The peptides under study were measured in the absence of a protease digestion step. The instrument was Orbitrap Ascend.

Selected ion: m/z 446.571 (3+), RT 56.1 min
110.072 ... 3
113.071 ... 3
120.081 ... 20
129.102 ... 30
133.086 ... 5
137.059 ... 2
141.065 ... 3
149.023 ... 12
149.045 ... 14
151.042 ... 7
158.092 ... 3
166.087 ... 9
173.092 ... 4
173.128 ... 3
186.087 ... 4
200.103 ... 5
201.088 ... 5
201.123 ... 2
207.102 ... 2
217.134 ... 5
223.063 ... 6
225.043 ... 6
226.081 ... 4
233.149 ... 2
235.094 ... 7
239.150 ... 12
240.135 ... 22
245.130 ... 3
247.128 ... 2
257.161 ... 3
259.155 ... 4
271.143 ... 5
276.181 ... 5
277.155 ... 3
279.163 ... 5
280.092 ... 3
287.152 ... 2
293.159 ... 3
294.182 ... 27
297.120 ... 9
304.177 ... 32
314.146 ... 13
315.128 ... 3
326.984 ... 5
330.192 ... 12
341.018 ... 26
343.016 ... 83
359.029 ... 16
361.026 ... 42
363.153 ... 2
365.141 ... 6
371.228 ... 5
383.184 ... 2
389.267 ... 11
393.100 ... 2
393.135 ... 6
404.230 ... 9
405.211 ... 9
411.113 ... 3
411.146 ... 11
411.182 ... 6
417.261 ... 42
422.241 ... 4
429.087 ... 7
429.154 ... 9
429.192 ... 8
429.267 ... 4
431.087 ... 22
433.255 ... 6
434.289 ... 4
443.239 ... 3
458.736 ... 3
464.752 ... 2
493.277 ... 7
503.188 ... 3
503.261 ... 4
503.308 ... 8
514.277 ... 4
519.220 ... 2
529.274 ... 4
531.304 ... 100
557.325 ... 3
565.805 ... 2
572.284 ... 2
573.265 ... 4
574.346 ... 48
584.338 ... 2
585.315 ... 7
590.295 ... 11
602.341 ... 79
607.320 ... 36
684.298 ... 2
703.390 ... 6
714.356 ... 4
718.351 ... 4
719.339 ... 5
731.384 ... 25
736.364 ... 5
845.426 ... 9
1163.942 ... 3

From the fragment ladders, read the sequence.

The neutral mass calculated from the precursor m/z 446.571 and charge 3+ is 1336.691 Da.

Beginning at water plus a proton (19.018), read the y ions from the C-terminus:
y1 166.087: +147.069 = F
y2 294.182: +128.095 = K
y3 422.241: +128.059 = Q
y4 493.277: +71.036 = A
y5 607.320: +114.043 = N
y6 736.364: +129.044 = E
What remains between the final y ion and the whole peptide (MH+)? 601.33 = a gap (residues unknown)

b ladder, read from the N-terminal end, beginning with a proton (1.007):
b2 304.177: +303.170 = a gap (could be F + R, in either order)
b3 417.261: +113.084 = L/I
b4 531.304: +114.043 = N
b5 602.341: +71.037 = A
b6 731.384: +129.043 = E
b7 845.426: +114.042 = N

Putting the steps together: {303.170}LNAENAQKF. This is not a full sequence. L is written for L/I.

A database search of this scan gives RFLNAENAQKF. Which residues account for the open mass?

Gap 303.170 -> RF (303.170)
Total: 1336.689 Da calculated, 1336.691 Da from the precursor.

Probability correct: 0.99
Fragment matches:
- y(1), 166.087
- y(2), 294.182
- y(3), 422.241
- y(4), 493.277
- y(5), 607.320
- y(6), 736.364
- b(2), 304.177
- b(3), 417.261
- b(4), 531.304
- b(5), 602.341
- b(6), 731.384
- b(7), 845.426
- b(8)++, 458.736
- y(2)-NH3, 277.155
- y(3)-H2O, 404.230
- y(3)-NH3, 405.211
- y(5)-NH3, 590.295
- y(6)-H2O, 718.351
- y(6)-NH3, 719.339
- b(2)-NH3, 287.152
- b(4)-NH3, 514.277
- b(5)-NH3, 585.315
- b(5)-NH3++, 293.159
- b(6)-NH3, 714.356
- a(2), 276.181
- a(3), 389.267
- a(4), 503.308
- a(5), 574.346
- a(6), 703.390
- int. NA-CO, 158.092
- int. AE-CO, 173.092
- int. NA, 186.087
- int. AQ, 200.103
- int. AE, 201.088
- int. QK, 257.161
- int. NAE-H2O, 297.120
- int. NAQ, 314.146
- int. NAE, 315.128
- immonium F, 120.081